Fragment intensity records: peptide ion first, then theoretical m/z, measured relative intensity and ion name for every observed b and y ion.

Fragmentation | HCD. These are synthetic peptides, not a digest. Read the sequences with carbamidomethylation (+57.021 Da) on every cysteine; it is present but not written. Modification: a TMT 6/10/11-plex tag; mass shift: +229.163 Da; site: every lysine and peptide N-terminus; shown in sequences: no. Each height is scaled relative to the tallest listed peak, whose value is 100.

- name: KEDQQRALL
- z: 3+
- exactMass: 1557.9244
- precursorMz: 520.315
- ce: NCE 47
mz          norm. int.  label
132.102     13          y1
245.186     5           y2
294.218     8           b1++
358.739     14          b2++
416.252     100         b3++
472.324     4           y4
480.282     28          b4++
544.311     23          b5++
587.428     1           b1
622.362     3           b6++
728.441     23          y6
831.498     3           b3
843.468     5           y7
972.511     5           y8
1087.615    2           b5
END

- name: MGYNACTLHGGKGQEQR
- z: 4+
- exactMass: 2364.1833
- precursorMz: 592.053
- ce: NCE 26
mz          norm. int.  label
175.119     16          y1
303.178     20          y2
361.211     5           b1
409.225     31          y9+++
418.232     15          b2
446.919     4           y10+++
480.602     3           y11+++
516.293     14          y7++
533.946     4           y12+++
544.804     89          y8++
557.625     2           y13+++
581.295     31          b3
613.334     100         y9++
617.300     5           y5
645.331     4           b14+++
669.876     30          y10++
688.345     5           b15+++
695.338     47          b4
720.399     33          y11++
731.031     4           b16+++
766.376     30          b5
800.415     18          y12++
835.933     7           y13++
892.955     3           y14++
926.406     12          b6
1002.997    4           y16++
1027.454    18          b7
1088.601    5           y8
1140.538    11          b8
END

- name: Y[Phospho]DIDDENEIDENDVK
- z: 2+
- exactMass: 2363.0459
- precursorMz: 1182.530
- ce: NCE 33
mz          norm. int.  label
376.276     67          y1
473.200     20          b1
475.344     100         y2
588.227     55          b2
590.371     15          y3
701.311     17          b3
704.414     21          y4
816.338     45          b4
833.457     43          y5
931.365     51          b5
948.484     25          y6
1060.407    15          b6
1061.568    13          y7
1190.610    9           y8
1303.493    16          b8
1416.577    14          b9
1433.696    23          y10
1531.604    21          b10
1548.723    16          y11
1660.646    5           b11
1663.750    6           y12
1774.689    2           b12
1776.834    6           y13
1889.716    12          b13
1891.861    3           y14
1988.785    3           b14
END

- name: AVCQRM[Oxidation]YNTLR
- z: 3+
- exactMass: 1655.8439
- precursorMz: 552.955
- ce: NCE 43
mz          norm. int.  label
175.119     100         y1
288.203     13          y2
301.207     35          b1
389.251     17          y3
400.276     56          b2
422.737     22          b5++
496.254     4           b6++
503.294     19          y4
560.306     25          b3
577.786     2           b7++
634.807     4           b8++
666.357     21          y5
685.331     1           b9++
688.365     12          b4
END

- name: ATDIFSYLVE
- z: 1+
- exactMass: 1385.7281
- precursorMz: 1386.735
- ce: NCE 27
mz          norm. int.  label
301.207     3           b1
402.255     3           b2
517.282     24          b3
630.366     23          b4
777.434     34          b5
864.466     31          b6
1027.530    56          b7
1140.614    100         b8
1239.682    99          b9
END

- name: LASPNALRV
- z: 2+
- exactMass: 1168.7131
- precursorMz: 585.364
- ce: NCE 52
mz          norm. int.  label
118.086     1           y1
274.187     8           y2
343.254     47          b1
387.271     3           y3
414.291     53          b2
458.309     5           y4
501.323     100         b3
572.352     1           y5
669.404     5           y6
712.419     31          b5
756.436     4           y7
783.456     6           b6
827.473     3           y8
END

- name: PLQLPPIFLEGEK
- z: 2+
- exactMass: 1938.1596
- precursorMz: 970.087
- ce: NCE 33
mz          norm. int.  label
327.223     1           b1
376.276     22          y1
440.307     24          b2
505.318     4           y2
562.340     27          y3
568.366     98          b3
629.866     19          y9++
681.450     100         b4
691.382     8           y4
778.502     3           b5
804.466     5           y5
951.535     6           y6
988.639     3           b7
1135.708    2           b8
1161.672    6           y8
1248.792    1           b9
1258.724    51          y9
1371.808    5           y10
1377.834    2           b10
1499.867    1           y11
END

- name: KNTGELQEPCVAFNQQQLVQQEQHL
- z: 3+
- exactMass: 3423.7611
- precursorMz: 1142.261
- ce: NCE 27
mz          norm. int.  label
269.161     18          y2
397.219     7           y3
494.795     8           b5++
526.262     11          y4
551.337     6           b6++
587.428     3           b1
615.366     21          b7++
654.321     15          y5
679.888     100         b8++
689.857     2           y11++
701.471     1           b2
728.414     8           b9++
746.879     2           y12++
782.379     33          y6
802.519     1           b3
808.429     27          b10++
820.413     2           y13++
855.932     3           y14++
857.964     46          b11++
881.448     21          y7
893.482     55          b12++
967.016     25          b13++
988.583     5           b5
994.532     15          y8
1024.038    12          b14++
1034.007    26          y17++
1088.067    16          b15++
1101.667    6           b6
1122.590    10          y9
1152.096    14          b16++
1216.126    15          b17++
1229.725    11          b7
1250.649    9           y10
1272.668    14          b18++
1322.202    15          b19++
1358.768    27          b8
1362.656    1           y23++
1378.707    4           y11
1386.231    4           b20++
1492.750    7           y12
1514.782    2           b22++
1578.811    2           b23++
1639.819    4           y13
1710.856    4           y14
1714.920    1           b11
1785.957    1           b12
END

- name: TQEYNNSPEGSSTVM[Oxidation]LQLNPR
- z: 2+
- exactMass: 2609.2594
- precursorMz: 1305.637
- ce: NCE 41
mz          norm. int.  label
175.119     22          y1
272.172     48          y2
331.218     54          b1
386.215     12          y3
459.276     61          b2
499.299     14          y4
588.319     100         b3
627.357     12          y5
740.441     16          y6
751.382     37          b4
865.425     40          b5
979.468     37          b6
1066.500    30          b7
1292.596    4           b9
1349.617    3           b10
1436.649    3           b11
END

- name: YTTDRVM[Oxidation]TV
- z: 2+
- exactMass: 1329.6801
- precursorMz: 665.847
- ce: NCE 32
mz          norm. int.  label
118.086     2           y1
219.134     46          y2
366.169     10          y3
393.234     60          b1
433.732     65          b5++
483.266     15          b6++
494.281     23          b2
556.784     17          b7++
595.329     19          b3
607.308     31          b8++
621.339     60          y5
710.356     100         b4
736.366     4           y6
837.413     8           y7
866.457     2           b5
938.461     19          y8
1112.561    25          b7
END

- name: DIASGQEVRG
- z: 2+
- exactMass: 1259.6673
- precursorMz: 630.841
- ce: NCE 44
mz          norm. int.  label
232.140     13          y2
331.209     70          y3
345.197     100         b1
458.281     35          b2
460.251     4           y4
529.318     36          b3
593.325     2           b9++
616.350     24          b4
645.331     6           y6
673.372     18          b5
732.363     8           y7
801.430     19          b6
803.401     11          y8
916.485     27          y9
930.473     12          b7
1029.541    2           b8
END

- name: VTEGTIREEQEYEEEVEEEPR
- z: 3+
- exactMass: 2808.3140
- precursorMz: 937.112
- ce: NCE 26
mz          norm. int.  label
175.119     3           y1
272.172     100         y2
329.239     16          b1
401.214     15          y3
493.795     4           b7++
530.257     17          y4
558.317     5           b8++
559.329     11          b3
622.838     22          b9++
659.299     5           y5
686.867     3           b10++
717.398     2           b5
751.388     22          b11++
758.368     9           y6
830.482     3           b6
832.920     9           b12++
887.411     7           y7
897.441     17          b13++
961.963     16          b14++
1016.453    7           y8
1026.484    17          b15++
1076.018    10          b16++
1126.004    10          y18++
1140.539    15          b17++
1145.496    2           y9
1205.061    13          b18++
1241.049    13          y20++
1269.582    47          b19++
1308.559    5           y10
1318.108    2           b20++
1565.660    2           y12
END

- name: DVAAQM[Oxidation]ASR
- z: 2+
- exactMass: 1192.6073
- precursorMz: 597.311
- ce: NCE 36
mz          norm. int.  label
175.119     67          y1
262.151     11          y2
333.188     24          y3
345.197     91          b1
444.266     35          b2
515.303     58          b3
586.340     74          b4
714.398     100         b5
750.356     9           y7
849.425     14          y8
861.434     8           b6
END